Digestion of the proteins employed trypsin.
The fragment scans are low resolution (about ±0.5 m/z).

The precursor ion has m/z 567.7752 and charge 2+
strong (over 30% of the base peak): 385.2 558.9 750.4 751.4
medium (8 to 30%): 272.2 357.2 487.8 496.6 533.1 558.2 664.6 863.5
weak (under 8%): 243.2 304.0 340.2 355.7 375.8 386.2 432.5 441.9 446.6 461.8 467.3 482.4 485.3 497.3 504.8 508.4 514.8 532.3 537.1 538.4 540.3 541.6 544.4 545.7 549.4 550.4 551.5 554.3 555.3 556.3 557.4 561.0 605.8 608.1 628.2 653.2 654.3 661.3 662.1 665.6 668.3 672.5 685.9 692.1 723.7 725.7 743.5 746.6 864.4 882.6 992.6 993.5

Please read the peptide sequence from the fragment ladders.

Precursor neutral mass is 1133.536 Da (m/z 567.7752, charge state 2+).

y series | from C-terminus | start H2O + H+ (19.018):
y 467.3: +448.3 = an open gap
y 538.4: +71.1 = A
y 750.4: +212.0 = maybe D + P, or L/I + V; order not shown
y 863.5: +113.1 = L/I
y 992.6: +129.1 = E
Mass difference, last y ion to MH+: 141.9 = a gap consistent with A + A

b ladder from the N-terminus, baseline proton = 1.007:
b 272.2: +271.2 = maybe D + R; order not shown
b 385.2: +113.0 = L/I
b 482.4: +97.2 = P
b 668.3: +185.9 = maybe W, or A + D, or E + G, or S + V; order not shown
Remaining mass between the last b ion and MH+ - H2O: 448.2 = an open gap

Joining the ladders at b 482.4 and y 538.4: 114.8 = D

Reading, N- to C-terminus: (141.9 Da)ELPDA(448.3 Da) (unresolved stretches are given as masses). Read L as L or I.

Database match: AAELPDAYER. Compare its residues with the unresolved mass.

- AA: calculated 142.074, observed 141.9
- YER: calculated 448.207, observed 448.3
Calculated mass 1133.535 Da; observed 1133.536 Da.

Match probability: 99%
Marked peaks: 272.2 -> b3+, 357.2 -> a4+, 385.2 -> b4+, 386.2 -> b4+ isotope, 467.3 -> y3+, 482.4 -> b5+, 487.8 -> y8-H2O++, 496.6 -> y8++, 538.4 -> y4+, 558.9 -> parent-H2O++, 668.3 -> b7+, 750.4 -> y6+, 751.4 -> y6+ isotope, 863.5 -> y7+, 864.4 -> y7+ isotope, 992.6 -> y8+, 993.5 -> y8+ isotope